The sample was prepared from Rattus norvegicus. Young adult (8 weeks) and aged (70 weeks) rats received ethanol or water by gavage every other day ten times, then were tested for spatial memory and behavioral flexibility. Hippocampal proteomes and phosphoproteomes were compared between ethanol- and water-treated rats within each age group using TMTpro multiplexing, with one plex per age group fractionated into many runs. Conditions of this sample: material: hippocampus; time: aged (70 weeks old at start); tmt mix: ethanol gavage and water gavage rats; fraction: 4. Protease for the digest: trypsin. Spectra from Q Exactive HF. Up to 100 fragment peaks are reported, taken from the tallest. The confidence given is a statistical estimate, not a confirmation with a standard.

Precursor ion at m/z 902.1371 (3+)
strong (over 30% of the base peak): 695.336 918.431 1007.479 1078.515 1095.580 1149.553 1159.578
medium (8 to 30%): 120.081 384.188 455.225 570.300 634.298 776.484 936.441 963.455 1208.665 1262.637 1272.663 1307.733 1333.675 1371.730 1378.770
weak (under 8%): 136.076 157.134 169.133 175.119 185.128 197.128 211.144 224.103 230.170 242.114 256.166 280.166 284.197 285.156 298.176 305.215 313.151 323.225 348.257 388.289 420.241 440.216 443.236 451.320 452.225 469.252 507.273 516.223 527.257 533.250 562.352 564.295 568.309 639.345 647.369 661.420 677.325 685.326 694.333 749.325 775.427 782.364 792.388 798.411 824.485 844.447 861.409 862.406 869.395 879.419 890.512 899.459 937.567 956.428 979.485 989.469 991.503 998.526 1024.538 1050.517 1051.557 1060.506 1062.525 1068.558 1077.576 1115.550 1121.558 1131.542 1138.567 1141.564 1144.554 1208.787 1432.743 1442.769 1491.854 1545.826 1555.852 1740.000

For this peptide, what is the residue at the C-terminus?
That is arginine (R).

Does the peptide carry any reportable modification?
Yes, the peptide is modified: a TMTpro tag on the N-terminus, deamidation on N1 and oxidation on M22.

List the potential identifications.
(tmtpro)-N(deam)SGMPSGAAAIAVLPVTLDTPM(ox)NR - 0.95

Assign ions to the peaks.
157.13 int(AI-CO); 169.13 int(PV-CO); 175.12 y1; 185.13 int(AI); 197.13 int(PV); 211.14 int(LP); 224.10 int(PSG-H2O); 242.11 int(PSG); 256.17 int(AAI); 280.17 int(PVT-H2O); 284.20 int(IAV); 298.18 int(PVT); 305.22 tag ion; 313.15 int(PSGA); 384.19 int(PSGAA); 420.24 b1; 455.23 int(PSGAAA); 469.25 y4-CH4SO; 507.27 b2; 516.22 y4-NH3; 533.25 y4; 564.30 b3; 570.30 y5-CH4SO; 634.30 y5; 677.33 b4-H2O; 685.33 y6-CH4SO; 695.34 b4; 749.33 y6; 792.39 b5; 798.41 y7-CH4SO; 861.41 b6-H2O; 862.41 y7; 879.42 b6; 899.46 y8-CH4SO; 918.43 b7-H2O; 936.44 b7; 963.46 y8; 979.49 a8; 989.47 b8-H2O; 998.53 y9-CH4SO; 1007.48 b8; 1050.52 a9; 1060.51 b9-H2O; 1062.53 y9; 1078.52 b9; 1095.58 y10-CH4SO; 1121.56 a10; 1131.54 b10-H2O; 1141.56 y10-H2O; 1149.55 b10; 1159.58 y10; 1208.67 y11-CH4SO; 1262.64 b11; 1272.66 y11; 1307.73 y12-CH4SO; 1333.68 b12; 1371.73 y12; 1378.77 y13-CH4SO; 1432.74 b13; 1442.77 y13; 1491.85 y14-CH4SO; 1545.83 b14; 1555.85 y14

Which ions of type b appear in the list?
b1, b2, b3, b4, b5, b6, b7, b8, b9, b10, b11, b12, b13 and b14.

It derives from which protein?
Dihydropteridine reductase (Qdpr, P11348), residues 165 to 188.

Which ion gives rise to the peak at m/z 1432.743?
m/z 1432.743: b13, the first 13 residues (NSGMPSGAAAIAV), charge 1+.

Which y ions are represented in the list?
y1, y4, y5, y6, y7, y8, y9, y10, y11, y12, y13 and y14.